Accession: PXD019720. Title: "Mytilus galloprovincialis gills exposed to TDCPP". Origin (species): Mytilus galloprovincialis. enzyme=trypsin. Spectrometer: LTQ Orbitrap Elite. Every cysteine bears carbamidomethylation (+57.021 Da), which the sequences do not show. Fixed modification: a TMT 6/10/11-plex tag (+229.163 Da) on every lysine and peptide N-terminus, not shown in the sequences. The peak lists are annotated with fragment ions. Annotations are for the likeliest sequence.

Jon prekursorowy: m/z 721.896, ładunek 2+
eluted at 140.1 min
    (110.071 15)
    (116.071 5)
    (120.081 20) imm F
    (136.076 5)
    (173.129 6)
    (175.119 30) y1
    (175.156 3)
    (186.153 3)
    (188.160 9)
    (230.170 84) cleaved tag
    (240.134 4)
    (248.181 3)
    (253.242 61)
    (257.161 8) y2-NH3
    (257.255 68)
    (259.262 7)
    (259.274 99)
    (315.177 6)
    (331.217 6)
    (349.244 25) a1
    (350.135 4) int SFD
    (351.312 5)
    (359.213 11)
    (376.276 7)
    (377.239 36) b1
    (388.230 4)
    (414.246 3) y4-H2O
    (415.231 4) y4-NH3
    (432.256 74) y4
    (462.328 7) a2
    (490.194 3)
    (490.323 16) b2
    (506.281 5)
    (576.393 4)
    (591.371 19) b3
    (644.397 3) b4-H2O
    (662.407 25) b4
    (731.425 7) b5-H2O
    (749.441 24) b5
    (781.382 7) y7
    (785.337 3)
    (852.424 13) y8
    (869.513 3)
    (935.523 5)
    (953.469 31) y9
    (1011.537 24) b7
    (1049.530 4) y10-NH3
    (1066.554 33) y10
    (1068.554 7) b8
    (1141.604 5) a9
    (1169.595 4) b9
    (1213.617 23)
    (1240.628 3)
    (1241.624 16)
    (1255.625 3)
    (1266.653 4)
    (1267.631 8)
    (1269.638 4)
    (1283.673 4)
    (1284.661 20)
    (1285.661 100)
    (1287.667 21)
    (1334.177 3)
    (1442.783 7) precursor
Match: FITASFDGTVR, probability 0.99
Bond coverage: 9 of 10
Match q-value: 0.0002
Protein match: Echinoderm microtubule-associated protein-like 6 (MGAL_10B049191, A0A8B6BJR3)
Observed mass: 1441.777 Da